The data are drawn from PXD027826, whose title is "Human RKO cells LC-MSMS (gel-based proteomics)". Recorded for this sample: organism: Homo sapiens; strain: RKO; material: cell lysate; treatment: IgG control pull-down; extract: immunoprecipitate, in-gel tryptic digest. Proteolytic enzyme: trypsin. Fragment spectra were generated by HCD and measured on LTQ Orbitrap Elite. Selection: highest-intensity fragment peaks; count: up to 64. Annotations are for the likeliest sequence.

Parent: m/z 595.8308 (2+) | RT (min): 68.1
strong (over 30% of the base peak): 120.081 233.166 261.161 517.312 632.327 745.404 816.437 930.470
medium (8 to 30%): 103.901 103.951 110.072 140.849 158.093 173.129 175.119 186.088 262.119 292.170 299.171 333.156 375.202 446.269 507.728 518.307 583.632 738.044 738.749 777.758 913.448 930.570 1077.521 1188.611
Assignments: [(175.119, "y1 +R"), (446.269, "y4 +SLA"), (517.312, "y5 +A"), (632.327, "y6 +D"), (816.437, "y8 +AL"), (930.470, "y9 +N"), (261.161, "b2 +LF"), (375.202, "b3 +N"), (745.404, "b7"), (158.093, "y1-NH3"), (913.448, "y9-NH3"), (233.166, "a2"), (186.088, "NA internal"), (262.119, "FN internal"), (299.171, "NAL internal"), (333.156, "FNA internal"), (120.081, "imm. F"), (518.307, "y5 iso1")]
Hits:
1. LFNALDASLAR	0.99
Mods: none
Mass error: +1.3 ppm
Share of listed intensity explained: 79%
Bond coverage: 6 of 10
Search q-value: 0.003
Measured neutral mass: 1189.647 Da